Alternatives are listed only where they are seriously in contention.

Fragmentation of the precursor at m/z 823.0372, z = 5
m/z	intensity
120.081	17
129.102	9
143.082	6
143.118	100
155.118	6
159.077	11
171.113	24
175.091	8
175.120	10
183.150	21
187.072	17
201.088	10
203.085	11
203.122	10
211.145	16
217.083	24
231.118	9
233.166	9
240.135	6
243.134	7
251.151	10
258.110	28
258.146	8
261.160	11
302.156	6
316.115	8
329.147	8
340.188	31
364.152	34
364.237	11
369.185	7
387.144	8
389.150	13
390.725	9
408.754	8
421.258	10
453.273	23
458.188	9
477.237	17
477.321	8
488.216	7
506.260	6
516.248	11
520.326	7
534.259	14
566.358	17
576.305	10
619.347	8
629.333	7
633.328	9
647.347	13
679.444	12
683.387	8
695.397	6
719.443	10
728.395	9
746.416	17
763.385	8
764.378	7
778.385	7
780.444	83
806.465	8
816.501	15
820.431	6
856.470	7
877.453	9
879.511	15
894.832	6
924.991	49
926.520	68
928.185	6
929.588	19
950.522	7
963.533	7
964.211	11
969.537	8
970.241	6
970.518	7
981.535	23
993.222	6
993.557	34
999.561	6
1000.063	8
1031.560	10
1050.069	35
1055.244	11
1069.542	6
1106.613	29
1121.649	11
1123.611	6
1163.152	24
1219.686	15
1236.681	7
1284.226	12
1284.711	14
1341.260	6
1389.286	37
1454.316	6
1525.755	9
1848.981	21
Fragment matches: {"y1+ +R": 175.120, "y3+ +FV": 421.258, "y4+ +V": 520.326, "y5+ +Y": 683.387, "y6+ +P": 780.444, "y6++": 390.725, "y7+ +V": 879.511, "y8+ +N": 993.557, "y9+ +K": 1121.649, "y10+ +D": 1236.681, "y12+ +C(+57.02)E": 1525.755, "y12++": 763.385, "y15+ +PLL": 1848.981, "y15++": 924.991, "y16++ +L": 981.535, "y17++ +H": 1050.069, "y18++ +L": 1106.613, "y19++ +I": 1163.152, "y20++ +I": 1219.686, "y21++ +E": 1284.226, "y21+++": 856.470, "y23++ +PL": 1389.286, "y23+++": 926.520, "y24+++ +E": 969.537, "y25+++ +A": 993.222, "y26+++ +D": 1031.560, "y27+++ +A": 1055.244, "b2+ +GI": 171.113, "b3+ +S": 258.146, "b5+ +EF": 534.259, "b6+ +I": 647.347, "b7+ +V": 746.416, "b8+ +M": 877.453, "b3-H2O+": 240.135, "b4-H2O+": 369.185, "b5-H2O+": 516.248, "b6-H2O+": 629.333, "b7-H2O+": 728.395, "b24-H2O++": 1284.711, "a2+": 143.118, "a5+": 506.260, "a6+": 619.347, "int AA": 143.082, "int AD-CO": 159.077, "int MA-CO": 175.091, "int PL-CO": 183.150, "int AD": 187.072, "int AE": 201.088, "int MA": 203.085, "int VM-CO": 203.122, "int PL": 211.145, "int SE": 217.083, "int VM": 231.118, "int FI-CO": 233.166, "int LE": 243.134, "int LH": 251.151, "int AAD": 258.110, "int FI": 261.160, "int VMA": 302.156, "int DAE": 316.115, "int AADA": 329.147, "int EPL": 340.188, "int SEF": 364.152, "int ILH": 364.237, "int MAAD": 389.150, "int PLEI": 453.273, "int ISEF": 477.237, "int IILH": 477.321, "int PLEII": 566.358, "int PLEIIL": 679.444, "Imm-F": 120.081}
Assignment: GISEFIVMAADAEPLEIILHLPLLC(+57.02)EDKNVPYVFVR (99%)
Formula: C190H300N44O53S2 | Calculated mass: 4110.1574 Da | Precursor mass error: -1.9 ppm | Cleavages seen: 28 of 35 | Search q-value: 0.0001 | Source protein: NHP2-like protein 1 (SNU13, P55769) | Location: 49-84 | Organism: Homo sapiens | Precursor neutral mass: 4110.150 Da | Stretches of unproven order: G1-I2, E4-F5, P14-L15, P22-L24, C25-E26, F34-V35

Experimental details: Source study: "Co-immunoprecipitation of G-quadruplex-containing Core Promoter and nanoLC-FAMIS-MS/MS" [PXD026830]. The sample was obtained from Homo sapiens. The study asks how G-quadruplex structures in core promoter DNA influence transcription by identifying nuclear proteins that bind a biotin-labeled G4-forming core promoter DNA. Pull-downs with HEK293T nuclear extract were done with or without the G4-stabilizing ligand TMPyP4 (20 µM). The sample was digested using trypsin. Setup: Orbitrap Exploris 480, HCD.